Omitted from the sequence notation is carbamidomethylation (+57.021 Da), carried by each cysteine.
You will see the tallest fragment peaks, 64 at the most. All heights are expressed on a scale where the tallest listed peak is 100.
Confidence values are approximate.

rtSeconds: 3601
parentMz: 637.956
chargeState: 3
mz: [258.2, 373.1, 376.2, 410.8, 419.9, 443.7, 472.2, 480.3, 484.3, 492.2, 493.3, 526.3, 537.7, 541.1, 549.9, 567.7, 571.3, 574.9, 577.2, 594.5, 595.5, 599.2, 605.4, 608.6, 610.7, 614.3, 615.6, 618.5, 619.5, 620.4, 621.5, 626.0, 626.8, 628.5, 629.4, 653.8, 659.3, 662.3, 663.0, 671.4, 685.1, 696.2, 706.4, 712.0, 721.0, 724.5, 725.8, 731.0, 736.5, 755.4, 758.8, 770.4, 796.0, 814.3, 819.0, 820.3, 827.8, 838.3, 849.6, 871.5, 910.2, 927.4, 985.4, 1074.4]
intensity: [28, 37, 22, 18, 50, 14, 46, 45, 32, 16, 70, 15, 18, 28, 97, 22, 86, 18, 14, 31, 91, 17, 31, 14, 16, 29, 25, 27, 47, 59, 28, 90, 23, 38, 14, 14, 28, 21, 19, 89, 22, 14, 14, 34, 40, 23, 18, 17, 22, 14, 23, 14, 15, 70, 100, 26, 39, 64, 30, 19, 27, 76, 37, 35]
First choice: AWDVVNELFNEDGTM[+15.9949]R, 0.65; alternatively AWDVVNEIFNEDGTM[+15.9949]R, 0.30
The sequence fits with Ile and with Leu.
Marked peaks for the leading candidate:
- y4, 480.3
- y7, 838.3
- y7^2+, 419.9
- y8, 985.4
- y8^2+, 493.3
- y9^2+, 549.9
- y10^2+, 614.3
- y11^2+, 671.4
- y12^2+, 721.0
- y13^2+, 770.4
- y14^2+, 827.8
- b2, 258.2
- b3, 373.1
- b4, 472.2
- b5, 571.3
- b7, 814.3
- b8, 927.4
- b9^2+, 537.7
- b11^2+, 659.3
- b14^2+, 796.0
- y7-18, 820.3
- y11-18^2+, 662.3
- b13-18^2+, 736.5

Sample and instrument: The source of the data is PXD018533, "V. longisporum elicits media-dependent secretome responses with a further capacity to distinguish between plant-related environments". The sample was sourced from Verticillium longisporum. Sample details: strain: Vl43; material: culture supernatant (exoproteome); medium: simulated xylem medium; time: 4 days in test medium after 4 days pre-culture. Protease for the digest: trypsin. Peptides were fragmented with CID and the spectra were recorded on LTQ Orbitrap Velos. MS2 resolution: low (0.5 m/z tolerance).